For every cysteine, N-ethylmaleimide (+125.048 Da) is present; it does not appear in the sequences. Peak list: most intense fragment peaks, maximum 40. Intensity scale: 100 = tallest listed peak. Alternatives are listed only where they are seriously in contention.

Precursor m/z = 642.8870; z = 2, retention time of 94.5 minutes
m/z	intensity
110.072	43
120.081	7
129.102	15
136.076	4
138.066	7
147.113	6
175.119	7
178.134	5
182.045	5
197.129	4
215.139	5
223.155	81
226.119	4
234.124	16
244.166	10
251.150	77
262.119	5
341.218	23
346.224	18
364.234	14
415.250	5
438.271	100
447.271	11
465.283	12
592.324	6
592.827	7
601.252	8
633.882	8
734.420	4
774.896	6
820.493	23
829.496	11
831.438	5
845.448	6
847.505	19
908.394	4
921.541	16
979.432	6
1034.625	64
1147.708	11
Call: HILTPATLPPPK - very strong
Modified residues: none; Formula: C61H101N15O15; Precursor mass error: -0.6 ppm; Bonds covered: 9 of 11; Observed mass: 1283.759 Da
Ion assignments:
y1	147.11
y2	244.17
y3	341.22
y4	438.27
y8	820.49
y9	921.54
y10	1034.63
y11	1147.71
b2	251.15
b3	364.23
b4	465.28
b7	734.42
b8	847.51
y1-18	129.10
b3-18	346.22
b4-18	447.27
b8-18	829.50
b8-18^2+	415.25
a2	223.16
precursor-18^2+	633.88
internal LT-18	197.13
internal LT	215.14
imm. H	110.07

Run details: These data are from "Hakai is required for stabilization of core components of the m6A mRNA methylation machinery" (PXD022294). Sample: Drosophila melanogaster. Sample details: strain: S2R+; material: cells; genotype: control knockdown (lacZ dsRNA). Digestion: trypsin. How were the spectra acquired? On Q Exactive Plus, using HCD.